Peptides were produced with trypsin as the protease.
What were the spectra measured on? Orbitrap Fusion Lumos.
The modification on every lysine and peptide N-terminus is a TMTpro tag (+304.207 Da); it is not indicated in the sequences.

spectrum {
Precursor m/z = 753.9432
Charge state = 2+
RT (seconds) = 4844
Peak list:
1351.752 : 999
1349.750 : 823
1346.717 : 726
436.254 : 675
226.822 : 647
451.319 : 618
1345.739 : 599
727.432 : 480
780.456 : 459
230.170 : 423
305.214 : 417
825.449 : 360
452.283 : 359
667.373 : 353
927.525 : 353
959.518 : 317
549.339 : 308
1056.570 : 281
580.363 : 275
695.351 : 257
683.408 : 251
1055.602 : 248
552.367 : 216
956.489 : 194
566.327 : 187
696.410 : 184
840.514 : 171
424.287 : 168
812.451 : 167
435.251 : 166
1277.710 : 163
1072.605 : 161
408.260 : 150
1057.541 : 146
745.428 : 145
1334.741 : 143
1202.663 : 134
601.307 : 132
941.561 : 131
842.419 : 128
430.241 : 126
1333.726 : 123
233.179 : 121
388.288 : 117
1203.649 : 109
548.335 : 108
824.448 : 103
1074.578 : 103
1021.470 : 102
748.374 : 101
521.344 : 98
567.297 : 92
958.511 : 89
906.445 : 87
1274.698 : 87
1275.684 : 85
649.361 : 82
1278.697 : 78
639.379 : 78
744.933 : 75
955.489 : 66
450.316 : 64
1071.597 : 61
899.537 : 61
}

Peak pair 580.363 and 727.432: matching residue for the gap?
With a residue mass of 147.068, phenylalanine (F) matches the gap of 147.069.

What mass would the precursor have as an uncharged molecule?
It comes to 1505.872 Da, via (m/z − 1.00728) × 2.

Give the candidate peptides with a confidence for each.
FNTLFEK - very strong

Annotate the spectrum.
305.214 (intact tag), 424.287 (a1), 451.319 (y1), 452.283 (b1), 566.327 (b2), 580.363 (y2), 639.379 (a3), 649.361 (b3-H2O), 667.373 (b3), 727.432 (y3), 744.933 (p-H2O 2+), 745.428 (p-NH3 2+), 780.456 (b4), 840.514 (y4), 927.525 (b5), 941.561 (y5), 1055.602 (y6), 1056.570 (b6)
Probable co-eluting peptide: MIFEMTK [z=2] - 549.339 (b2), 552.367 (y2), 683.408 (y3), 696.410 (b3), 812.451 (y4), 825.449 (b4), 956.489 (b5), 959.518 (y5), 1057.541 (b6), 1072.605 (y6)